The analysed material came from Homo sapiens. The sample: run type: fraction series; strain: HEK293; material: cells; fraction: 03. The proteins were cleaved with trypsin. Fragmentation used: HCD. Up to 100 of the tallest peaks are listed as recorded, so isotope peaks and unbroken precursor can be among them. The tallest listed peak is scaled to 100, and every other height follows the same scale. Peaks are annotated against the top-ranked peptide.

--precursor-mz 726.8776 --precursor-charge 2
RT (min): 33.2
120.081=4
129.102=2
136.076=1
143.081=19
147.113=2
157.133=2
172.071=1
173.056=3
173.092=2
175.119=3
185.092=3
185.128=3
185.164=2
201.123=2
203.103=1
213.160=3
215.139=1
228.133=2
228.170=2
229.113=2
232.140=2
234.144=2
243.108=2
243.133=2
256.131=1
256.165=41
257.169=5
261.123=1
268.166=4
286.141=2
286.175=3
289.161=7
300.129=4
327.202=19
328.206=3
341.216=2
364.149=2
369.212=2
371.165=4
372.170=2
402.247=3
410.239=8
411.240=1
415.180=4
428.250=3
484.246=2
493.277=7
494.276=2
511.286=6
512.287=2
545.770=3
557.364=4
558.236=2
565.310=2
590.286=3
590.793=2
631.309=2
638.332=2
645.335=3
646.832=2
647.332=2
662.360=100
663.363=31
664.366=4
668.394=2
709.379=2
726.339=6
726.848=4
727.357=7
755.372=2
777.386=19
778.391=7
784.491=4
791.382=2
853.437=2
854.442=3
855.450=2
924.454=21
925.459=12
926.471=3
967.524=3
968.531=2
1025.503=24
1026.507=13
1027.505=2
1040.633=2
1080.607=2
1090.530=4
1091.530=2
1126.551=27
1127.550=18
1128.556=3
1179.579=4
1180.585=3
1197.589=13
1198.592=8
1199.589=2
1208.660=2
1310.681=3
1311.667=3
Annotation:
175.119	y1 +R
232.140	y2 +G
289.161	y3 +G
402.247	y4 +L
565.310	y5 +Y
662.360	y6 +P
777.386	y7 +D
924.454	y8 +F
1025.503	y9 +T
1126.551	y10 +T
1197.589	y11 +A
1310.681	y12 +L
143.081	b1 +(carb)-V
256.165	b2 +L
327.202	b3 +A
428.250	b4 +T
645.335	y6-NH3
1179.579	y11-H2O
590.286	y11-H2O^2
646.832	y12-H2O^2
647.332	y12-NH3^2
410.239	b4-H2O
511.286	b5-H2O
228.170	a2
157.133	int. LA-CO
173.092	int. AT
185.092	int. TT-H2O
185.128	int. LA
203.103	int. TT
228.133	int. LGG
261.123	int. PY
268.166	int. LAT-H2O
286.175	int. LAT
364.149	int. TFD
120.081	Imm-F
136.076	Imm-Y
257.169	b2+i
328.206	b3+i
411.240	b4-H2O+i
512.287	b5-H2O+i
590.793	y11-H2O^2+i
663.363	y6+i
664.366	y6+2i
778.391	y7+i
925.459	y8+i
926.471	y8+2i
1026.507	y9+i
1027.505	y9+2i
1127.550	y10+i
1128.556	y10+2i
1180.585	y11-H2O+i
1198.592	y11+i
1199.589	y11+2i
Candidates:
1. (carb)-VLATTFDPYLGGR (0.99)
PTMs: carbamylation on the N-terminus; Monoisotopic mass: 1451.7409 Da; Matched intensity: 79%; Cleavages seen: 12 of 12; From protein: Heat shock 70 kDa protein 4L (HSPA4L, O95757); Residues whose order the peaks leave open: none